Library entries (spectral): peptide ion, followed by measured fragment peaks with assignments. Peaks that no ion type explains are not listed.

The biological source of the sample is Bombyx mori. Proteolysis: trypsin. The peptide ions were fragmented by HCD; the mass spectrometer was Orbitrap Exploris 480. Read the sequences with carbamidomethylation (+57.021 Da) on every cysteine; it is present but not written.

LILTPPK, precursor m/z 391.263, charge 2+
84.081|173 "imm K-NH3";
86.097|1000 "imm L/I";
129.102|210 "y1-H2O";
130.086|136 "y1-NH3";
147.113|252 "y1";
199.181|427 "a2";
227.175|116 "b2";
244.166|146 "y2";
341.219|720 "y3";
409.246|72 "internal-LTPP";
442.268|79 "y4";
537.337|48 "y5-H2O";
555.355|85 "y5"
Estimated confidence: 0.99

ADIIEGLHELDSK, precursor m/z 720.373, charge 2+
187.071|248 "b2";
234.146|736 "y2";
300.156|1000 "b3";
437.215|193 "internal-EGLH";
462.260|168 "y4";
495.218|164 "internal-HELD";
570.801|151 "y10^2+";
591.304|237 "y5";
728.359|453 "y6";
898.466|675 "y8";
1009.495|264 "y9-H2O";
1027.509|822 "y9";
1140.593|460 "y10";
1206.606|186 "b11"
Estimated confidence: 0.99

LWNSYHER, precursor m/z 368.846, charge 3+
136.076|387 "imm Y";
158.094|86 "y1-NH3";
159.092|1000 "imm W";
175.119|917 "y1";
272.174|178 "a2";
304.162|238 "y2";
346.162|110 "y5^2+";
394.670|85 "y6-NH3^2+";
403.182|83 "y6^2+";
441.221|370 "y3";
487.711|486 "y7-NH3^2+";
604.285|221 "y4";
691.318|421 "y5";
788.330|98 "y6-NH3";
805.363|372 "y6"
Estimated confidence: 0.98

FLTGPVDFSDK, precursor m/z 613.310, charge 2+
129.103|135 "y1-H2O";
147.113|140 "y1";
155.082|68 "internal-GP";
187.144|85 "internal-LT-CO";
215.139|71 "internal-LT";
233.165|1000 "a2";
261.160|282 "b2";
312.156|107 "internal-PVD";
349.172|110 "y3";
404.197|147 "y7^2+";
496.245|202 "y4";
611.268|241 "y5";
710.334|68 "y6";
807.390|213 "y7";
864.409|309 "y8";
965.457|585 "y9"
Estimated confidence: 0.99